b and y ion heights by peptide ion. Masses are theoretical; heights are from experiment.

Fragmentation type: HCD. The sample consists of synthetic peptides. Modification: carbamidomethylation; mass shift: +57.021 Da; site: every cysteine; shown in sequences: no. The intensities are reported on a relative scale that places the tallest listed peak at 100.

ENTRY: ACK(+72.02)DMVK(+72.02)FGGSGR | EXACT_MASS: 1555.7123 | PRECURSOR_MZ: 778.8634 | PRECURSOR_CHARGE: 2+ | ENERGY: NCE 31
# m/z | I(rel) (%) | assignment
1325.652 | 44 | y11+
1125.536 | 47 | y10+
1010.509 | 49 | y9+
879.468 | 43 | y8+
780.400 | 56 | y7+
777.327 | 4 | b6+
663.330 | 4 | y11++
663.297 | 1 | b11++
580.284 | 78 | y6+
547.218 | 2 | b4+
433.215 | 38 | y5+
376.194 | 19 | y4+
319.172 | 6 | y3+
175.119 | 100 | y1+

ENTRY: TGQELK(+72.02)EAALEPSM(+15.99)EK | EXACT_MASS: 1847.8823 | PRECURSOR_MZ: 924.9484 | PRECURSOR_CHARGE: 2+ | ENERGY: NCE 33
# m/z | I(rel) (%) | assignment
1320.635 | 16 | y11+
1120.519 | 26 | y10+
1000.495 | 6 | b9+
991.477 | 25 | y9+
920.439 | 15 | y8+
849.402 | 12 | y7+
736.318 | 9 | y6+
729.378 | 4 | b6+
607.276 | 100 | y5+
529.262 | 16 | b5+
510.223 | 8 | y4+
423.191 | 7 | y3+
416.178 | 23 | b4+
287.135 | 22 | b3+
276.155 | 7 | y2+
159.076 | 8 | b2+
147.113 | 8 | y1+

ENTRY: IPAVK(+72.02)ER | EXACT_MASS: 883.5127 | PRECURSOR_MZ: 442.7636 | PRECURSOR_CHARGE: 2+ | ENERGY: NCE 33
# m/z | I(rel) (%) | assignment
771.436 | 58 | y6+
674.383 | 100 | y5+
603.346 | 56 | y4+
504.278 | 24 | y3+
386.222 | 87 | y6++
381.250 | 1 | b4+
337.695 | 1 | y5++
304.162 | 5 | y2+
302.177 | 2 | y4++
282.181 | 2 | b3+
211.144 | 5 | b2+
175.119 | 17 | y1+

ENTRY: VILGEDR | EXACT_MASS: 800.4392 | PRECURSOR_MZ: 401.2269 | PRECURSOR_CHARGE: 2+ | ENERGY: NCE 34
# m/z | I(rel) (%) | assignment
702.378 | 15 | y6+
589.294 | 100 | y5+
476.210 | 39 | y4+
290.146 | 25 | y2+
213.160 | 15 | b2+
175.119 | 56 | y1+

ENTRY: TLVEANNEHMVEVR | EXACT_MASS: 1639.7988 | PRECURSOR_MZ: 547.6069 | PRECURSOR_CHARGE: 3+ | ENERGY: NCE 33
# m/z | I(rel) (%) | assignment
770.398 | 21 | y6+
770.383 | 21 | y13++
713.841 | 27 | y12++
664.307 | 19 | y11++
633.339 | 12 | y5+
599.785 | 21 | y10++
502.298 | 10 | y4+
403.230 | 13 | y3+
274.187 | 25 | y2+
215.139 | 80 | b2+
175.119 | 100 | y1+

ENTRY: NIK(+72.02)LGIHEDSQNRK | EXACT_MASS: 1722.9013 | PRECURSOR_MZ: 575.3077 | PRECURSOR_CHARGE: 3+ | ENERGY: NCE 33
# m/z | I(rel) (%) | assignment
1307.659 | 6 | b11+
1183.581 | 13 | y10+
1013.476 | 28 | y8+
876.417 | 24 | y7+
748.894 | 100 | y12++
747.374 | 21 | y6+
654.333 | 10 | b11++
648.836 | 67 | y11++
632.347 | 17 | y5+
592.294 | 57 | y10++
563.784 | 3 | y9++
507.242 | 31 | y8++
428.250 | 14 | b3+
228.134 | 12 | b2+
147.113 | 6 | y1+

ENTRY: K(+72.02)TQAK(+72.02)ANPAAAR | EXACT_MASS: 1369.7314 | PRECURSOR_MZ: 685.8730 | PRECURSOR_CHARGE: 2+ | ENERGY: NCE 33
# m/z | I(rel) (%) | assignment
1170.623 | 40 | y11+
1069.575 | 94 | y10+
941.516 | 100 | y9+
886.463 | 2 | b7+
870.479 | 78 | y8+
772.420 | 3 | b6+
701.383 | 5 | b5+
670.363 | 97 | y7+
599.326 | 46 | y6+
585.815 | 1 | y11++
535.291 | 3 | y10++
501.267 | 23 | b4+
485.283 | 68 | y5+
471.262 | 2 | y9++
435.743 | 2 | y8++
430.230 | 25 | b3+
388.230 | 6 | y4+
317.193 | 11 | y3+
302.171 | 30 | b2+
300.167 | 2 | y6++
246.156 | 14 | y2+
175.119 | 17 | y1+

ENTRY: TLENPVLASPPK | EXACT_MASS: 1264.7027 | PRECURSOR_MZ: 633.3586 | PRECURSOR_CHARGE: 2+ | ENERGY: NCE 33
# m/z | I(rel) (%) | assignment
1051.578 | 39 | y10+
922.536 | 29 | y9+
808.493 | 67 | y8+
711.440 | 7 | y7+
612.372 | 22 | y6+
555.277 | 1 | b5+
499.287 | 17 | y5+
461.771 | 1 | y9++
458.225 | 3 | b4+
428.250 | 31 | y4+
404.750 | 16 | y8++
344.182 | 13 | b3+
341.218 | 100 | y3+
244.166 | 17 | y2+
215.139 | 52 | b2+
147.113 | 12 | y1+

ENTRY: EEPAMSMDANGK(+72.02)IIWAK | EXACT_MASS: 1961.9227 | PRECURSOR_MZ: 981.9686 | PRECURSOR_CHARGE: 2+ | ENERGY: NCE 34
# m/z | I(rel) (%) | assignment
1704.845 | 5 | y15+
1607.792 | 10 | y14+
1536.755 | 23 | y13+
1405.714 | 59 | y12+
1318.682 | 26 | y11+
1187.642 | 44 | y10+
1072.615 | 33 | y9+
1001.578 | 27 | y8+
887.535 | 27 | y7+
873.397 | 3 | b15++
852.926 | 10 | y15++
830.513 | 4 | y6+
630.397 | 29 | y5+
517.313 | 61 | y4+
427.182 | 17 | b4+
404.229 | 100 | y3+
356.145 | 9 | b3+
259.092 | 45 | b2+
218.150 | 43 | y2+
147.113 | 35 | y1+

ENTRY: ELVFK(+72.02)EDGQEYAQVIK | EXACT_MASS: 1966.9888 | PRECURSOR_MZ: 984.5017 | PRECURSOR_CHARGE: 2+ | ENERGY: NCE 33
# m/z | I(rel) (%) | assignment
1626.801 | 20 | y13+
1479.733 | 36 | y12+
1279.616 | 67 | y11+
1247.579 | 3 | b10+
1150.574 | 49 | y10+
1035.547 | 36 | y9+
978.525 | 5 | y8+
850.467 | 19 | y7+
818.429 | 4 | b6+
740.370 | 3 | y12++
721.424 | 23 | y6+
689.387 | 5 | b5+
558.361 | 31 | y5+
489.271 | 3 | b4+
487.324 | 18 | y4+
359.265 | 16 | y3+
342.202 | 40 | b3+
260.197 | 24 | y2+
243.134 | 100 | b2+
147.113 | 29 | y1+

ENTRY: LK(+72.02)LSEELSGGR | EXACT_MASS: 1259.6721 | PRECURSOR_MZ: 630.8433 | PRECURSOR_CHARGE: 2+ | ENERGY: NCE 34
# m/z | I(rel) (%) | assignment
1147.595 | 7 | y10+
947.479 | 100 | y9+
834.395 | 63 | y8+
772.409 | 1 | b6+
747.363 | 11 | y7+
618.321 | 11 | y6+
574.301 | 1 | y10++
514.324 | 1 | b4+
489.278 | 11 | y5+
427.292 | 7 | b3+
376.194 | 9 | y4+
314.207 | 47 | b2+
289.162 | 4 | y3+
232.140 | 1 | y2+
175.119 | 7 | y1+